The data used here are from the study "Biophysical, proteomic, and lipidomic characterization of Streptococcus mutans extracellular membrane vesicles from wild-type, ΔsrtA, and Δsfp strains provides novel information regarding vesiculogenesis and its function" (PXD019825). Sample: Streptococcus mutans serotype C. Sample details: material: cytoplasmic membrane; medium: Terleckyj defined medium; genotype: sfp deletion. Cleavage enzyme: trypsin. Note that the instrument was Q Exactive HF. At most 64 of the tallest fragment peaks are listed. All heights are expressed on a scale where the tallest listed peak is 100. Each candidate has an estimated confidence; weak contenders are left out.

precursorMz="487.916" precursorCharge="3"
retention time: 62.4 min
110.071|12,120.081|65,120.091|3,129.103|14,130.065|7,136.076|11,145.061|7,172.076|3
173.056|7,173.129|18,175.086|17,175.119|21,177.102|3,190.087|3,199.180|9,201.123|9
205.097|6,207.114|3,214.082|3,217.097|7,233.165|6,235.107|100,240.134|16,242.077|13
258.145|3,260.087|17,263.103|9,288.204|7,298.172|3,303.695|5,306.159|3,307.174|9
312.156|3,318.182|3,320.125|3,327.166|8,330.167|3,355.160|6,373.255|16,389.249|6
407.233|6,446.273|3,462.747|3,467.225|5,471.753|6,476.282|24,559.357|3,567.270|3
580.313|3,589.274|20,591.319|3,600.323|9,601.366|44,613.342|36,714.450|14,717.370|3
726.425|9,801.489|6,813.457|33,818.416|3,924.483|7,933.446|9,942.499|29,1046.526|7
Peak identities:
| m/z | ion |
|---|---|
| 110.071 | imm H |
| 120.081 | imm F |
| 145.061 | internal GS |
| 173.129 | internal SI-CO |
| 175.119 | y(1) |
| 177.102 | internal FG-CO |
| 201.123 | internal SI |
| 205.097 | internal FG |
| 235.107 | a(2) |
| 240.134 | internal GSI-H2O |
| 258.145 | internal GSI |
| 263.103 | b(2) |
| 298.172 | y(5)-H2O++ |
| 307.174 | y(5)++ |
| 312.156 | internal SIE-H2O |
| 320.125 | b(3) |
| 330.167 | internal SIE |
| 389.249 | y(3) |
| 407.233 | y(7)++ |
| 462.747 | y(8)-H2O++ |
| 467.225 | internal ESIH |
| 471.753 | y(8)++ |
| 476.282 | y(4) |
| 591.319 | y(11)-H2O++ |
| 600.323 | y(11)++ |
| 613.342 | y(5) |
| 726.425 | y(6) |
| 813.457 | y(7) |
| 924.483 | y(8)-H2O |
| 942.499 | y(8) |
Peptide call: DFGSIESIHSITR (firm)
Chemical formula: C63H100N18O22; Cleavages seen: 9 of 12
Likely also present: VGFLLDTKGPEMR [z=3] - y(2) 306.159, y(5) 589.274, y(6) 717.370, y(7) 818.416, y(8) 933.446, y(9) 1046.526